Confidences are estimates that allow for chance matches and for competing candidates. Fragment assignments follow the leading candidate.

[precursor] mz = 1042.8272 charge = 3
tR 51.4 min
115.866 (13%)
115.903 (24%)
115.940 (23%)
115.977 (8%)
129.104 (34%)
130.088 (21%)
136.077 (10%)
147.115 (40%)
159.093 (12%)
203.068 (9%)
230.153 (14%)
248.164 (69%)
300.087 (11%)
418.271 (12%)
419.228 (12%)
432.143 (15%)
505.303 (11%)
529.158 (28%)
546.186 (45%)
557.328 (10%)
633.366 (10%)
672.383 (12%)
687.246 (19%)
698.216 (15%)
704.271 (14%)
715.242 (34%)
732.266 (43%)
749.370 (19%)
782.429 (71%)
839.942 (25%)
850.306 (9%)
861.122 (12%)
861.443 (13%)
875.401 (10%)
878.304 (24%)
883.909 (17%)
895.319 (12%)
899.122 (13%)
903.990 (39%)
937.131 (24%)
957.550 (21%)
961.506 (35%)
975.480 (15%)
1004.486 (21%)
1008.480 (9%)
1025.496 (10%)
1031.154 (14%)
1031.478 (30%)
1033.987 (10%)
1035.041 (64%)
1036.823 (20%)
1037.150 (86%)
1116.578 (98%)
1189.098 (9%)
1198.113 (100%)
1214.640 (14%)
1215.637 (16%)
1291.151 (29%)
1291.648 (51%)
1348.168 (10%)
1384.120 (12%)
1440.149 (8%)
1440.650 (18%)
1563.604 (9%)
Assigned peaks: {"y1-H2O": 129.104, "y1-NH3": 130.088, "Y immonium": 136.077, "y1": 147.115, "W immonium": 159.093, "b2": 203.068, "y2-H2O": 230.153, "y2": 248.164, "b3-H2O": 300.087, "y4": 418.271, "b4": 432.143, "y5": 505.303, "b5-NH3": 529.158, "b5": 546.186, "y11^2": 557.328, "y7": 633.366, "y13^2": 672.383, "a6": 704.271, "b6-NH3": 715.242, "b6": 732.266, "y15^2": 782.429, "y16^2": 839.942, "b7-NH3": 878.304, "y17^2": 903.990, "y24^3": 937.131, "y10": 957.550, "y18^2": 961.506, "y26^3": 1004.486, "y19^2": 1035.041, "parent-H2O^3": 1036.823, "parent-NH3^3": 1037.150, "y20^2": 1116.578, "y21-H2O^2": 1189.098, "y21^2": 1198.113, "y22^2": 1291.151, "y22^2+i": 1291.648, "y23^2": 1348.168, "b25^2": 1440.149, "b25^2+i": 1440.650}
Putative peptide: DSDNNWYYFDKDGYMVRPVQGASGLTK
Match confidence: 99%
Molecular formula: C139H200N36O45S
Matched intensity: 77%
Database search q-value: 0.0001
Protein: dextransucrase (KIJ07_01180, A0ABS7V231)
Position in protein: 1157-1183
Organism: Leuconostoc gelidum
Precursor neutral mass: 3125.460 Da
Stretches of unproven order: G13-Y14, M15-V16, P18-Q20, G21-A22, G24-L25

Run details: Experimental condition: material: bacterial cells; medium: meat simulation medium; time: exponential growth phase. Digestion protease: trypsin. Peptides were fragmented with HCD and the spectra were recorded on Q Exactive HF-X.